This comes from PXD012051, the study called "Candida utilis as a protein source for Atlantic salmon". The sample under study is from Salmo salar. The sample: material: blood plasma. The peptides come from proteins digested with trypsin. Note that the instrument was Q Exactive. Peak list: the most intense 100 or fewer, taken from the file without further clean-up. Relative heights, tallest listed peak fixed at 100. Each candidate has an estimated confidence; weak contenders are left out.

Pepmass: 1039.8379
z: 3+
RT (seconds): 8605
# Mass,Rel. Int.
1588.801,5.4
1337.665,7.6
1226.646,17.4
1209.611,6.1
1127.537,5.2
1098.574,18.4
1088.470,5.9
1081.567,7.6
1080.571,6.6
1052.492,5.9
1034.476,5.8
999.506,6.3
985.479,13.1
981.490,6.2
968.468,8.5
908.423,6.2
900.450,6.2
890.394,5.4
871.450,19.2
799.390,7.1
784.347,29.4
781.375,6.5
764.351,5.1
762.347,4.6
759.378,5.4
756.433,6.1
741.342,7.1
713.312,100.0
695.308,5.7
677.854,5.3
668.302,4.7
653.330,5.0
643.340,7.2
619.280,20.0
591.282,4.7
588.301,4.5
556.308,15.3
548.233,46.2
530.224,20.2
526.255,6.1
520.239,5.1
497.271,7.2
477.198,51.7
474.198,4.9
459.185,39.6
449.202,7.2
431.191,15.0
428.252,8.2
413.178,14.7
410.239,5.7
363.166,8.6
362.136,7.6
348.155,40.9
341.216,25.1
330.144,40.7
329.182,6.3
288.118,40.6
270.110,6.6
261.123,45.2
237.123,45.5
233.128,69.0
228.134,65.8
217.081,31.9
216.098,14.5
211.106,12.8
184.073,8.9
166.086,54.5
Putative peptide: VQLSQSLDNLQQYAQTTSQSLAPYSEAF
Probability correct: 0.99
Runners-up: n/a
Formula: C136H209N35O49 | Share of listed intensity explained: 73% | Bond coverage: 15 of 27 | Source protein: Apolipoprotein A-I (APOA1, B5XBH3) | Protein positions: 64-91 | Species: Salmo salar | Observed mass: 3116.492 Da | Order taken from the database: V1-Q2, Q12-A14, Q15-L21, P23-E26
Ion assignments: 166.086 [y_1] | 211.106 [b_2-NH3] | 216.098 [SQ internal] | 217.081 [SE internal] | 228.134 [b_2] | 233.128 [PY-CO internal] | 237.123 [y_2] | 261.123 [PY internal] | 270.110 [SEA-H2O internal] | 288.118 [SEA internal] | 329.182 [QLS internal] | 341.216 [b_3] | 348.155 [y_3-H2O] | 363.166 [QYA internal] | 410.239 [b_4-H2O] | 428.252 [b_4] | 477.198 [PYSE internal] | 548.233 [PYSEA internal] | 556.308 [b_5] | 643.340 [b_6] | 695.308 [y_6-H2O] | 713.312 [y_6] | 756.433 [b_7] | 784.347 [y_7] | 871.450 [b_8] | 968.468 [b_9-NH3] | 985.479 [b_9] | 1080.571 [b_10-H2O] | 1081.567 [b_10-NH3] | 1098.574 [b_10] | 1209.611 [b_11-NH3] | 1226.646 [b_11] | 1337.665 [b_12-NH3] | 1588.801 [b_14]